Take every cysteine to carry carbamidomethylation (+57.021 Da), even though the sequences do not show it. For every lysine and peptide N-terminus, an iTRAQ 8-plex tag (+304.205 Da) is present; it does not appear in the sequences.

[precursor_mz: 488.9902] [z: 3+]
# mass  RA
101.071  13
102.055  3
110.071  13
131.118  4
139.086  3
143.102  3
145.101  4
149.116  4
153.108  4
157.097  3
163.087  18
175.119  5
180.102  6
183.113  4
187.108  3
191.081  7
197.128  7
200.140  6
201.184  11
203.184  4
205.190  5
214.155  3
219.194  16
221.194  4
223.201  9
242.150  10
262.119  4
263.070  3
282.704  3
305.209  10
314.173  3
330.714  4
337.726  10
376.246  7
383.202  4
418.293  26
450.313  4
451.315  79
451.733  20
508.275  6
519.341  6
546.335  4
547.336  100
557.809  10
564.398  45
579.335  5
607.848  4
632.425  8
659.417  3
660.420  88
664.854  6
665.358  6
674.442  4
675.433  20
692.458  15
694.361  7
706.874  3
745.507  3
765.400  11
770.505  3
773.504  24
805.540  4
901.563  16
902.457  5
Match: LEILQIK (0.80); or LELLQLK (0.20)
The I/L forms fit the peaks equally well.
Annotation (best match): [(101.07, "immonium Q"), (102.06, "immonium E"), (214.16, "internal-LQ-CO"), (242.15, "internal-LQ"), (282.70, "y2++"), (305.21, "whole tag"), (418.29, "b1+"), (451.32, "y1+"), (519.34, "a2+"), (547.34, "b2+"), (564.40, "y2+"), (632.43, "a3+"), (660.42, "b3+"), (674.44, "y3-H2O+"), (675.43, "y3-NH3+"), (692.46, "y3+"), (745.51, "a4+"), (773.50, "b4+"), (805.54, "y4+"), (901.56, "b5+")]

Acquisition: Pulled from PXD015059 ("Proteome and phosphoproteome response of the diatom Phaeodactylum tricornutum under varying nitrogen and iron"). The sample derives from Phaeodactylum tricornutum. Experimental condition: material: cells. enzyme=trypsin. The spectra were recorded on LTQ Orbitrap Velos.